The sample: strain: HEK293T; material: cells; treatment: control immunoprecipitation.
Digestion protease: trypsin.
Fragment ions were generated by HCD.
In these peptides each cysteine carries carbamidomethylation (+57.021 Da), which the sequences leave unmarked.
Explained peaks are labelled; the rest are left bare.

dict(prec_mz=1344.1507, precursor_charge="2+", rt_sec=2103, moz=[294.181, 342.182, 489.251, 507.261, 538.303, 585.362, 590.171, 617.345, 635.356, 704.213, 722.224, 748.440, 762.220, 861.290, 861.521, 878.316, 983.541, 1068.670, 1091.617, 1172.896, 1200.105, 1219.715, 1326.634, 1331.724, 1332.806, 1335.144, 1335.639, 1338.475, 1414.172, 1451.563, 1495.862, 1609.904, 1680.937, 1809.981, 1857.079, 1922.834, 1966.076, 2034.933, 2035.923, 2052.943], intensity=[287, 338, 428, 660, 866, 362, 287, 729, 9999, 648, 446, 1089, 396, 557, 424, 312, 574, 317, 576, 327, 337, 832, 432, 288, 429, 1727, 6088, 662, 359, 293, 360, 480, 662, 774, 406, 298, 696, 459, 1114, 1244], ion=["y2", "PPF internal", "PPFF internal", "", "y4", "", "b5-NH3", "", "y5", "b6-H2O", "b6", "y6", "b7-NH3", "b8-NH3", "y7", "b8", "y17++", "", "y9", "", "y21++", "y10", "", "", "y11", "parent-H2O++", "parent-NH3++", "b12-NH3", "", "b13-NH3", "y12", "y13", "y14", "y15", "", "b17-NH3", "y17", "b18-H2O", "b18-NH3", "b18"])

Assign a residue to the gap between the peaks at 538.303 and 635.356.
Measured gap 97.053 versus residue mass 97.053: a match to proline (P).

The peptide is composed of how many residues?
The peptide is 23 residues long.

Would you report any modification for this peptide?
None to report.

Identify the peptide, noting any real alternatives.
QCCGTDGVEANYIKTEILPPFFK (99%)

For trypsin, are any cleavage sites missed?
1 (after K14).